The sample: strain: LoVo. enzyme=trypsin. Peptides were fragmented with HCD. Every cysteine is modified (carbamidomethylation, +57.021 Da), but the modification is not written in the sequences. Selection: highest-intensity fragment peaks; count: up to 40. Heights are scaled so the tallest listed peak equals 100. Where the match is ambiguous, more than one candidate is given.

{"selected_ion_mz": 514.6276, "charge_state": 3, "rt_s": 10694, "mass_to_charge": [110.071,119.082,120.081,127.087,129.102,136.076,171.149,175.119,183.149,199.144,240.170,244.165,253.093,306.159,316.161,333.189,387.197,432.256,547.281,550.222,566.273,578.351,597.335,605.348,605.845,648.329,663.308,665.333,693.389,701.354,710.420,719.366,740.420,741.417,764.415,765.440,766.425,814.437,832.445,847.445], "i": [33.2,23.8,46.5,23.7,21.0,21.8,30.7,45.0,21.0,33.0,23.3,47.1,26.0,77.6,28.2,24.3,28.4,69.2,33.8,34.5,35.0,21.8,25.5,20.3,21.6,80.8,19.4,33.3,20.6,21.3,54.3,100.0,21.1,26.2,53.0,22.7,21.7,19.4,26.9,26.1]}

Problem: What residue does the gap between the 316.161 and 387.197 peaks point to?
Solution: gap=71.036; residue=alanine (A); residue mass=71.037

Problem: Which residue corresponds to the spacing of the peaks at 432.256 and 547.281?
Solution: With a residue mass of 115.027, aspartate (D) matches the gap of 115.025.

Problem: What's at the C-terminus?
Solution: R, that is, arginine.

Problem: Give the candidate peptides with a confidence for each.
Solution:
1. (+43.01)-SGKAPILIATDVASR (0.99)

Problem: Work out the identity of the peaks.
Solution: y7 (719.366); y6 (648.329); y4 (432.256); b7 (710.420); y1 (175.119); y5 (547.281); b4 (387.197); b3 (316.161); y8 (832.445); b6 (597.335); y3 (333.189); b12^2 isotope (605.845); y7-H2O (701.354); b7-NH3 (693.389); b12^2 (605.348); y8-H2O (814.437)

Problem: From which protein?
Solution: Probable ATP-dependent RNA helicase DDX17 (DDX17, Q92841), residues 466 to 480.

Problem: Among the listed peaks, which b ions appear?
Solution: b3, b4, b6, b7 and b12.